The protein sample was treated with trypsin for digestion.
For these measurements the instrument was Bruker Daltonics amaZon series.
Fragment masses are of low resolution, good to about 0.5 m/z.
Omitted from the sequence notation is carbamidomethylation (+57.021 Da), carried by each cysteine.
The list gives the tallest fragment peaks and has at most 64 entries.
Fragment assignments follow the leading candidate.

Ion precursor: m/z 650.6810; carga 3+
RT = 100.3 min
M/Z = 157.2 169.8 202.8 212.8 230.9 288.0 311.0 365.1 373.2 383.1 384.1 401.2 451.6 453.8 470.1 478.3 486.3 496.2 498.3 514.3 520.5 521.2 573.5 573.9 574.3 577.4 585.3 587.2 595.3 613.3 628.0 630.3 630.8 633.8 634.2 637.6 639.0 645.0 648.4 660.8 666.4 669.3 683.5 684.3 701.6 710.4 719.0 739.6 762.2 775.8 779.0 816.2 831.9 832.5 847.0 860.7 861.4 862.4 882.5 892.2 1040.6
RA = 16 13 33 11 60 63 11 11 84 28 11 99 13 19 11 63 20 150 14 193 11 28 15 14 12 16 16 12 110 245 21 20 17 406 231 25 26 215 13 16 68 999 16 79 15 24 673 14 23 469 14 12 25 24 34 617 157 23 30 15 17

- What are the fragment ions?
  521.2: y_10++
633.8: y_12++
669.3: y_13++
719.0: y_14++
775.8: y_15++
860.7: y_17++
288.0: b_3+
401.2: b_4+
613.3: b_6+
684.3: b_7+
383.1: b_4-H2O+
496.2: b_5-H2O+
595.3: b_6-H2O+
666.4: b_7-H2O+
373.2: a_4+
514.3: b_5+ or y_5-NH3+

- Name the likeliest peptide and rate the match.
  TEGLLVAPETSHAIAATIR
Probability: 0.99

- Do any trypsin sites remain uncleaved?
  Zero.